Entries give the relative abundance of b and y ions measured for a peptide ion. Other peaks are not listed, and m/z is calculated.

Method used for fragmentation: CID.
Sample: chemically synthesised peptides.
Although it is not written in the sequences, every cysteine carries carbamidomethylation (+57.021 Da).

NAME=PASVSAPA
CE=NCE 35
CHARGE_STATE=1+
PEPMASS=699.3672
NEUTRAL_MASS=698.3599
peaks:
mz=513.267 i=100 assignment=b6, mz=610.320 i=10 assignment=b7, mz=355.198 i=6 assignment=b4, mz=442.230 i=6 assignment=b5, mz=256.129 i=5 assignment=b3,
mz=345.177 i=2 assignment=y4

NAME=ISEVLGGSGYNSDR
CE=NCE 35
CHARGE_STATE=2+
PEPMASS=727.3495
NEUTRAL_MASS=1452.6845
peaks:
mz=912.381 i=100 assignment=y9, mz=1025.465 i=44 assignment=y10, mz=855.359 i=37 assignment=y8, mz=711.306 i=26 assignment=y6, mz=429.234 i=24 assignment=b4,
mz=542.318 i=20 assignment=b5, mz=798.338 i=16 assignment=y7, mz=491.221 i=10 assignment=y4, mz=599.340 i=8 assignment=b6, mz=1124.533 i=8 assignment=y11,
mz=654.284 i=7 assignment=y5, mz=330.166 i=5 assignment=b3, mz=656.361 i=5 assignment=b7, mz=743.393 i=5 assignment=b8, mz=963.478 i=5 assignment=b10,
mz=377.178 i=3 assignment=y3, mz=513.236 i=3 assignment=y10++, mz=627.291 i=3 assignment=y12++, mz=800.415 i=3 assignment=b9, mz=1077.521 i=3 assignment=b11,
mz=670.807 i=2 assignment=y13++, mz=1253.576 i=2 assignment=y12, mz=1279.580 i=2 assignment=b13, mz=290.146 i=1 assignment=y2, mz=1164.553 i=1 assignment=b12

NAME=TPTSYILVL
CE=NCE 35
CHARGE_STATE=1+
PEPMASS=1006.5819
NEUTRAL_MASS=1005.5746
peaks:
mz=875.487 i=100 assignment=b8, mz=776.419 i=50 assignment=b7, mz=663.335 i=29 assignment=b6, mz=550.251 i=6 assignment=b5, mz=620.402 i=2 assignment=y5

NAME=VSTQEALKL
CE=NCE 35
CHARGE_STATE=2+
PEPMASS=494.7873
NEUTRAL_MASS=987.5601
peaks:
mz=729.378 i=100 assignment=b7, mz=429.240 i=67 assignment=b8++, mz=260.197 i=50 assignment=y2, mz=802.467 i=39 assignment=y7, mz=857.473 i=37 assignment=b8,
mz=373.281 i=24 assignment=y3, mz=401.737 i=24 assignment=y7++, mz=545.257 i=21 assignment=b5, mz=416.214 i=16 assignment=b4, mz=701.419 i=14 assignment=y6,
mz=889.499 i=14 assignment=y8, mz=444.318 i=12 assignment=y4, mz=573.361 i=12 assignment=y5, mz=187.108 i=11 assignment=b2, mz=616.294 i=9 assignment=b6,
mz=288.155 i=7 assignment=b3, mz=445.253 i=4 assignment=y8++

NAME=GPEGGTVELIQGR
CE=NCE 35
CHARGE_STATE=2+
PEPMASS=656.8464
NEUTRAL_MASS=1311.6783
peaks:
mz=715.410 i=100 assignment=y6, mz=814.478 i=61 assignment=y7, mz=1029.569 i=51 assignment=y10, mz=473.283 i=47 assignment=y4, mz=586.367 i=44 assignment=y5,
mz=360.199 i=41 assignment=y3, mz=915.526 i=28 assignment=y8, mz=972.547 i=25 assignment=y9, mz=953.494 i=22 assignment=b10, mz=1081.552 i=15 assignment=b11,
mz=840.410 i=14 assignment=b9, mz=232.140 i=12 assignment=y2, mz=284.124 i=12 assignment=b3, mz=1158.611 i=12 assignment=y11, mz=598.283 i=11 assignment=b7,
mz=628.336 i=9 assignment=y12++, mz=727.326 i=9 assignment=b8, mz=499.215 i=6 assignment=b6, mz=398.167 i=5 assignment=b5, mz=341.146 i=4 assignment=b4,
mz=579.809 i=2 assignment=y11++, mz=1138.574 i=2 assignment=b12

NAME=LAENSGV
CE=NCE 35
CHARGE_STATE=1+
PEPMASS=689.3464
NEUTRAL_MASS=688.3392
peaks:
mz=572.267 i=100 assignment=b6, mz=515.246 i=95 assignment=b5, mz=428.214 i=45 assignment=b4, mz=505.225 i=34 assignment=y5, mz=376.183 i=26 assignment=y4,
mz=314.171 i=9 assignment=b3, mz=576.262 i=6 assignment=y6, mz=262.140 i=5 assignment=y3

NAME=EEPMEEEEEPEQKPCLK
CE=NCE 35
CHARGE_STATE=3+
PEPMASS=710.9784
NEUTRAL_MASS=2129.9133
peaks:
mz=936.921 i=100 assignment=y15++, mz=758.353 i=83 assignment=y12++, mz=693.832 i=64 assignment=y11++, mz=822.875 i=44 assignment=y13++, mz=500.268 i=42 assignment=y8++,
mz=629.311 i=22 assignment=y10++, mz=564.790 i=19 assignment=y9++, mz=487.186 i=11 assignment=b4, mz=259.092 i=8 assignment=b2, mz=517.280 i=6 assignment=y4,
mz=645.375 i=6 assignment=y5, mz=323.191 i=3 assignment=y5++, mz=616.228 i=3 assignment=b5, mz=874.313 i=3 assignment=b7

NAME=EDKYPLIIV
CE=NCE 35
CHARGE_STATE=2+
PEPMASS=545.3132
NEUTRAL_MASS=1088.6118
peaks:
mz=486.774 i=100 assignment=b8++, mz=536.235 i=52 assignment=b4, mz=859.456 i=41 assignment=b7, mz=231.170 i=35 assignment=y2, mz=430.232 i=13 assignment=b7++,
mz=554.391 i=6 assignment=y5, mz=972.540 i=5 assignment=b8, mz=344.254 i=3 assignment=y3, mz=373.172 i=3 assignment=b3, mz=457.338 i=3 assignment=y4,
mz=746.372 i=3 assignment=b6, mz=845.549 i=3 assignment=y7, mz=717.455 i=2 assignment=y6

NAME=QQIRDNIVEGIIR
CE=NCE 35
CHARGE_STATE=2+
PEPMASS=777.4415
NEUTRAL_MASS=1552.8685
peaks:
mz=458.309 i=100 assignment=y4, mz=913.547 i=94 assignment=y8, mz=1096.575 i=88 assignment=b9, mz=641.337 i=53 assignment=b5, mz=686.420 i=38 assignment=y6,
mz=1028.573 i=38 assignment=y9, mz=1379.764 i=34 assignment=b12, mz=587.351 i=22 assignment=y5, mz=713.412 i=22 assignment=y12++, mz=526.310 i=16 assignment=b4,
mz=755.379 i=16 assignment=b6, mz=967.532 i=16 assignment=b8, mz=1266.680 i=16 assignment=b11, mz=649.383 i=12 assignment=y11++, mz=799.504 i=12 assignment=y7,
mz=868.464 i=12 assignment=b7, mz=577.302 i=9 assignment=b10++, mz=633.844 i=9 assignment=b11++, mz=1153.596 i=9 assignment=b10, mz=288.203 i=6 assignment=y2,
mz=434.735 i=6 assignment=b7++, mz=592.841 i=6 assignment=y10++, mz=548.791 i=3 assignment=b9++

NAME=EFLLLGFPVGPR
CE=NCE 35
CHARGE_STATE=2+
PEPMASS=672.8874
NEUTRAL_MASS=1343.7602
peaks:
mz=729.404 i=100 assignment=y7, mz=616.370 i=46 assignment=b5, mz=525.314 i=41 assignment=y5, mz=842.488 i=34 assignment=y8, mz=820.460 i=21 assignment=b7,
mz=503.286 i=15 assignment=b4, mz=955.572 i=13 assignment=y9, mz=390.202 i=9 assignment=b3, mz=329.193 i=7 assignment=y3, mz=534.832 i=5 assignment=y10++,
mz=1016.582 i=5 assignment=b9, mz=277.118 i=4 assignment=b2, mz=1068.656 i=4 assignment=y10, mz=428.262 i=2 assignment=y4, mz=478.290 i=2 assignment=y9++,
mz=608.366 i=1 assignment=y11++